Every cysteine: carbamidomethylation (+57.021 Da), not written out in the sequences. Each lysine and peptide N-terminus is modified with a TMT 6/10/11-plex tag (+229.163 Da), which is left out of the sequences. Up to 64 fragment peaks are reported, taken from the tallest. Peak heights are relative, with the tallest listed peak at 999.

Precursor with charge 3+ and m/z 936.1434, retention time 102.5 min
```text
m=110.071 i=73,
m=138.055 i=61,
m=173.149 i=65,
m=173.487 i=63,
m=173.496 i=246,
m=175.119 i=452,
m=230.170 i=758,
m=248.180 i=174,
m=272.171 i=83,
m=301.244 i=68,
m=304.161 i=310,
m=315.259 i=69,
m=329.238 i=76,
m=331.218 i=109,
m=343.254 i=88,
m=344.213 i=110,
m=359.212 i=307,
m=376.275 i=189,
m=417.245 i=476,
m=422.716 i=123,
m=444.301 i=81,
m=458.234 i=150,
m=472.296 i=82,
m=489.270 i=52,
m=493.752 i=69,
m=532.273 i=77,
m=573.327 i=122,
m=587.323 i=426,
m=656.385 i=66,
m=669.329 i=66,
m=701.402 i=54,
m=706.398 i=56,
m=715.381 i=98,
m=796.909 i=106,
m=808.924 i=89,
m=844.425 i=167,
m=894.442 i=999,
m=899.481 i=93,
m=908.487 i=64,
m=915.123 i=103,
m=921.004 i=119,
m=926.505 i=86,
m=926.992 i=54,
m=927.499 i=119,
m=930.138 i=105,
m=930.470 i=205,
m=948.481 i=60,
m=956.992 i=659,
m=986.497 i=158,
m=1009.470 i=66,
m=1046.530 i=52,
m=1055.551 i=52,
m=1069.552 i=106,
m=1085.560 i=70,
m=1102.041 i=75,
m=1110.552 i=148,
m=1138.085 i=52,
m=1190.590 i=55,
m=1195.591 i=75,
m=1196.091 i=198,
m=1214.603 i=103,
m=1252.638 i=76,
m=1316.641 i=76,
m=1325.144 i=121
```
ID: EIDQEAAVEVSQLRDPQHDLER
Match probability: 0.99
PTMs: only the fixed ones; Chemical formula: C115[13C]4H193N34[15N]O43; Calculated mass: 2805.4096 Da; Intensity explained: 69%; Order taken from the database: V10-R14, P16-Q17
Ion assignments:
894.442  y7
230.170  cleaved tag
956.992  b15++
417.245  y3
175.119  y1
587.323  b3
304.161  y2
359.212  b1
930.470  parent-NH3+++
1196.091  b19++ M+1
844.425  b5
986.497  b7
1110.552  y19++
331.218  a1
796.909  y13++
1069.552  b17++
930.138  parent-H2O+++
1214.603  b9
715.381  b4
899.481  b14++
472.296  b2
444.301  a2
532.273  y4
1195.591  b19++
1102.041  y19-NH3++
110.071  Imm-H
1085.560  b8
1009.470  y8
669.329  y5
948.481  b15-NH3++
1046.530  y18++
1138.085  b18++

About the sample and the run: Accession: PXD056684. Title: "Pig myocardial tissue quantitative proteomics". Taxon: Sus scrofa domesticus. Recorded for this sample: strain: Large White; material: myocardial tissue. enzyme=trypsin. Mass spectrometer Orbitrap Fusion, fragmentation HCD.